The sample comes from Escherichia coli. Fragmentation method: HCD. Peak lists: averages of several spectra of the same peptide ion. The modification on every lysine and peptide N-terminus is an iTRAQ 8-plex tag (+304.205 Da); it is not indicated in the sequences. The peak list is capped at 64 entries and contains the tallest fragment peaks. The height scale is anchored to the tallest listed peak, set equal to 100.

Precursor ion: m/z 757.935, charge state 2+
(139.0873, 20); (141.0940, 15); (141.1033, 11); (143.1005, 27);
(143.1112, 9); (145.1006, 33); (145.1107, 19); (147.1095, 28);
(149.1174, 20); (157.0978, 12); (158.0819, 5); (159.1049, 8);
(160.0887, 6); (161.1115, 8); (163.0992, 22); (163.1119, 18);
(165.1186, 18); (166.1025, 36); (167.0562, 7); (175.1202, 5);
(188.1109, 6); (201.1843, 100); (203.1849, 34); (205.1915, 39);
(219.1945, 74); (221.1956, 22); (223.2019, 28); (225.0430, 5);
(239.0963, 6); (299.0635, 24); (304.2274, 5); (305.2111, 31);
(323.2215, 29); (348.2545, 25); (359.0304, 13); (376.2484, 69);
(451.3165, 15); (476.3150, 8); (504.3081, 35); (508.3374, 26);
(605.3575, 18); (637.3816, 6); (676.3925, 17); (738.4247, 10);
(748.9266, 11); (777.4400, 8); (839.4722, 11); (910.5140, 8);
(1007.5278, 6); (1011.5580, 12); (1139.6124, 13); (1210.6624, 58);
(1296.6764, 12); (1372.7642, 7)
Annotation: 451.3165 -> y1 +K, 508.3374 -> y2 +G, 637.3816 -> y3 +E, 738.4247 -> y4 +T, 839.4722 -> y5 +T, 910.5140 -> y6 +A, 1011.5580 -> y7 +T, 1139.6124 -> y8 +Q, 376.2484 -> b1 +A, 504.3081 -> b2 +Q, 605.3575 -> b3 +T, 676.3925 -> b4 +A, 777.4400 -> b5 +T, 1007.5278 -> b7 +TE, 348.2545 -> a1, 476.3150 -> a2, 748.9266 -> parent-H2O++, 305.2111 -> whole tag
Call: AQTATTEGK, probability 0.99
Mods: only the fixed ones; Molecular formula: C50[13C]14H111N17[15N]2O22; Theoretical neutral mass: 1513.8561 Da; Cleavages seen: 8 of 8; Order not shown by the fragments: none